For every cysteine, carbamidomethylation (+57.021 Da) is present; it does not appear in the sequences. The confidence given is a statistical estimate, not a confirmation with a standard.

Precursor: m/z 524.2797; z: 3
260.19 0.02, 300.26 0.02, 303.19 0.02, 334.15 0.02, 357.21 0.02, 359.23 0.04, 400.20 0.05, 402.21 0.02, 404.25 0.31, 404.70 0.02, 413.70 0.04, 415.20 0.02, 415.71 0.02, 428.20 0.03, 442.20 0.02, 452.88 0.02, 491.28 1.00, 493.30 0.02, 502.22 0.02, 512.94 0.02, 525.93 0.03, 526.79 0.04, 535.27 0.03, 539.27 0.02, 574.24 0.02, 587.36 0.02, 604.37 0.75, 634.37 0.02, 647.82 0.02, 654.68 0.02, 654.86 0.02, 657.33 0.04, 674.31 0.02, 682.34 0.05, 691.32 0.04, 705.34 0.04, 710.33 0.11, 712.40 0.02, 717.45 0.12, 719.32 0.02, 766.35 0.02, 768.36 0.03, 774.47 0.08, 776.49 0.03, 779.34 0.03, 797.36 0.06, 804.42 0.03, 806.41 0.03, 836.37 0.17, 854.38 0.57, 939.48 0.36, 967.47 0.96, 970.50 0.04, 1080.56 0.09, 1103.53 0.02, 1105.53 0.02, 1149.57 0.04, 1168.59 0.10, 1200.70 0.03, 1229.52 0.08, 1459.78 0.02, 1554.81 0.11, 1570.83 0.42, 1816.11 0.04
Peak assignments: 260.19 (y(2)), 404.25 (y(4)), 491.28 (y(5)), 604.37 (y(6)), 717.45 (y(7)), 359.23 (y(7)^2), 774.47 (y(8)), 654.86 (y(12)^2), 400.20 (b(3)), 710.33 (b(5)), 797.36 (b(6)), 854.38 (b(7)), 967.47 (b(8)), 1080.56 (b(9)), 779.34 (b(6)-H2O), 836.37 (b(7)-H2O), 1149.57 (b(10)-H2O), 682.34 (a(5)), 939.48 (a(8)), 1570.83 (parent)
Proposed peptide: YVHYFSGLLSGSIK [0.99]
Elemental formula: C75H111N17O20
Calculated monoisotopic mass: 1569.8191 Da
Order not shown by the fragments: Y1-V2, Y4-F5, G11-S12, I13-K14

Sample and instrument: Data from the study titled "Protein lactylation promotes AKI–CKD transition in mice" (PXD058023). The biological source of the sample is Mus musculus. Conditions of this sample: material: kidney. Enzymatic digestion was performed using trypsin. Instrument used: timsTOF Pro. The software merged each recognised isotope cluster into one peak at charge 1.